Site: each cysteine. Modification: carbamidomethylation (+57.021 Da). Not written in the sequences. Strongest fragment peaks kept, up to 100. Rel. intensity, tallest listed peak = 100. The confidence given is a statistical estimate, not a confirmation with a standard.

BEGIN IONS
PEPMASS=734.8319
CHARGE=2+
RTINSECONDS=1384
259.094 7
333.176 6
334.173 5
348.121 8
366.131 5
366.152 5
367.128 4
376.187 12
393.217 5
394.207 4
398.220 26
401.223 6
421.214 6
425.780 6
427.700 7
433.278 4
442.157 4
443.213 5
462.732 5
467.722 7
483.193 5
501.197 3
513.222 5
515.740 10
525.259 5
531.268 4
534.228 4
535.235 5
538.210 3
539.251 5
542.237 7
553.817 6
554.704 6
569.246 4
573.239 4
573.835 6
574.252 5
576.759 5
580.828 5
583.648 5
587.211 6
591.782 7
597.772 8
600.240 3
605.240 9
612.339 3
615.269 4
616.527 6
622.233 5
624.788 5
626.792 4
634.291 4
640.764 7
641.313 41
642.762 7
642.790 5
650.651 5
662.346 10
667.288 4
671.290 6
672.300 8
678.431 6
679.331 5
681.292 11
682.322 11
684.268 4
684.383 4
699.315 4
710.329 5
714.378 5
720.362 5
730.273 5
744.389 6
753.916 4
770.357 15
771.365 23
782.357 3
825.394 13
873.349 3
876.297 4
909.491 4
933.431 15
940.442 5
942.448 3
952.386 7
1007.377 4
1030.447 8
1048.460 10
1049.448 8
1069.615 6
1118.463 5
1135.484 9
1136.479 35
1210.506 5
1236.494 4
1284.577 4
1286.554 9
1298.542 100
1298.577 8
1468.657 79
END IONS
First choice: AVYSDYEGWHNK (prob. 0.99)
PTMs: none
Chemical formula: C67H89N17O21
Calculated mass: 1467.6419 Da
Intensity explained: 42%
Cleavages seen: 8 of 11
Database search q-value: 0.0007
Protein: Membrane alanine aminopeptidase (CCNA_01202, A0A0H3C5Y0)
Protein positions: 231-242
Taxon: Caulobacter vibrioides
Neutral mass: 1467.649 Da
Order not shown by the fragments: G8-W9, H10-K12
Peaks accounted for: b3 (334.173) | int(YSD-18) (348.121) | int(YSD) (366.131) | a4 (393.217) | y3 (398.220) | b4 (421.214) | y10-18^2+ (640.764) | y5 (641.313) | b6-18 (681.292) | y11^2+ (699.315) | y6 (770.357) | y7 (933.431) | y8-18 (1030.447) | y8 (1048.460) | y9-17 (1118.463) | y9 (1135.484) | y10 (1298.542) | precursor (1468.657)

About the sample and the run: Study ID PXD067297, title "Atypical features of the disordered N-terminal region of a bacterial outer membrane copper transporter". This sample is of Caulobacter vibrioides NA1000 origin. The sample: strain: NA1000; medium: PYE. Proteolytic enzyme: trypsin. MS/MS acquired on timsTOF Pro.